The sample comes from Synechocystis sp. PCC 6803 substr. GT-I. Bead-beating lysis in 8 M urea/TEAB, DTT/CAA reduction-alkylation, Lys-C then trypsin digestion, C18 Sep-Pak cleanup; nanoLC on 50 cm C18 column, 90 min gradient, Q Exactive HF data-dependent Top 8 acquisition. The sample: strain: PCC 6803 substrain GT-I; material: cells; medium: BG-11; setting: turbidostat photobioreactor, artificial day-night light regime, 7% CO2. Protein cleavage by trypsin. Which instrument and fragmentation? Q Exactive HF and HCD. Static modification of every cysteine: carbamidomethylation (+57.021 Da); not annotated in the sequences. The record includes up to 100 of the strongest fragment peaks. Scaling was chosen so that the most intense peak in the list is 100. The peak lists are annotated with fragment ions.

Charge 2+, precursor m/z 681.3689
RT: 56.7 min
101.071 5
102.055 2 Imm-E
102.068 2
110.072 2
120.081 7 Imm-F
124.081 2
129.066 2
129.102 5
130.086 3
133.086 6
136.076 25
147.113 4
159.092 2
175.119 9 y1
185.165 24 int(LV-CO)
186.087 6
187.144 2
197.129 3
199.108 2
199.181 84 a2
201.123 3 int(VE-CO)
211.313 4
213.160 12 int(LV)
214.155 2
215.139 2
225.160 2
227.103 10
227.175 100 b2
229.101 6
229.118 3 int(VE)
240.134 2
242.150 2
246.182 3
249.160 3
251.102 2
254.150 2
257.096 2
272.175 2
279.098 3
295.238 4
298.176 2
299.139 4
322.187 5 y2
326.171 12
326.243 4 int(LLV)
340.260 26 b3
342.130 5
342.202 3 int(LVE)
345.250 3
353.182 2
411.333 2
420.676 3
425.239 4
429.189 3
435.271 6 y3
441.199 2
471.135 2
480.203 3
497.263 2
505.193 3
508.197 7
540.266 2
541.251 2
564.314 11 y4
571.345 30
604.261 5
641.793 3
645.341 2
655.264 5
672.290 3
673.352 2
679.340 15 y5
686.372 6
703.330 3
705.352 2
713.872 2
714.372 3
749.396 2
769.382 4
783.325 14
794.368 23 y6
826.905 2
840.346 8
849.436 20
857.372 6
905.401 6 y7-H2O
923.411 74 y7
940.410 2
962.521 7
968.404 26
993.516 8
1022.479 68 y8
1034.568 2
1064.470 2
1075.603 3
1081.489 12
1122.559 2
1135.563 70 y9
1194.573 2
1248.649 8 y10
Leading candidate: ILLVEDDELFR [99%]
Mods: none | Molecular formula: C62H100N14O20 | Calculated mass: 1360.7238 Da | Precursor mass error: -0.4 ppm | Share of listed intensity explained: 60% | Bonds covered: 10 of 10 | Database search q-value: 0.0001 | Source protein: NarL subfamily (sll1592, P73864)